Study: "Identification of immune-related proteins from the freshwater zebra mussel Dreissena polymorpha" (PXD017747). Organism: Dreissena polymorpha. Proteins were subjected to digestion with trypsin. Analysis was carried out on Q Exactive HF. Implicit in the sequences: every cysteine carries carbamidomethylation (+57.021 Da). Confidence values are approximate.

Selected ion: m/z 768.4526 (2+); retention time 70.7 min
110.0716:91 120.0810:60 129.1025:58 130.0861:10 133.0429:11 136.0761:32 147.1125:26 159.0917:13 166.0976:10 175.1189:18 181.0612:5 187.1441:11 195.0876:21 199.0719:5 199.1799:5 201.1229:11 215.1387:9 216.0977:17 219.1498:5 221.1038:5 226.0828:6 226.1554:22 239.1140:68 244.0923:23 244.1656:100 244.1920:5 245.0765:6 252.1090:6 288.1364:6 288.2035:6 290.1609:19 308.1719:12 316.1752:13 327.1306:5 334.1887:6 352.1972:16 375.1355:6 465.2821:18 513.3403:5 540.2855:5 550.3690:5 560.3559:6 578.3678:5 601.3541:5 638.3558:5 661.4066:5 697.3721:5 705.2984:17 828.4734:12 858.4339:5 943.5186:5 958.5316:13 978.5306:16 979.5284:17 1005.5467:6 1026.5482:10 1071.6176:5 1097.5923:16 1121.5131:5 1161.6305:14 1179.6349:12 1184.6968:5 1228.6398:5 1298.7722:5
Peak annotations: 244.1656 is y2, 110.0716 is imm(H), 239.1140 is b2, 129.1025 is y1-H2O, 147.1125 is y1, 226.1554 is y2-H2O, 465.2821 is b4, 352.1972 is b3, 1161.6305 is b11-H2O, 958.5316 is y9, 159.0917 is imm(W), 1179.6349 is b11, 187.1441 is internal TI-CO, 201.1229 is internal TV, 130.0861 is y1-NH3, 215.1387 is internal TI, 288.1364 is internal TW, 1005.5467 is b9-H2O, 334.1887 is b3-H2O, 560.3559 is b5-H2O, 1184.6968 is y11, 578.3678 is b5, 513.3403 is y5, 1071.6176 is y10, 661.4066 is b6-H2O, 550.3690 is a5, 221.1038 is b2-H2O
Possible peptides:
- HTIIITWGTVGIPK, 0.99
Monoisotopic mass: 1534.8871 Da
Explained intensity: 56%
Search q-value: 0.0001
Species: Dreissena polymorpha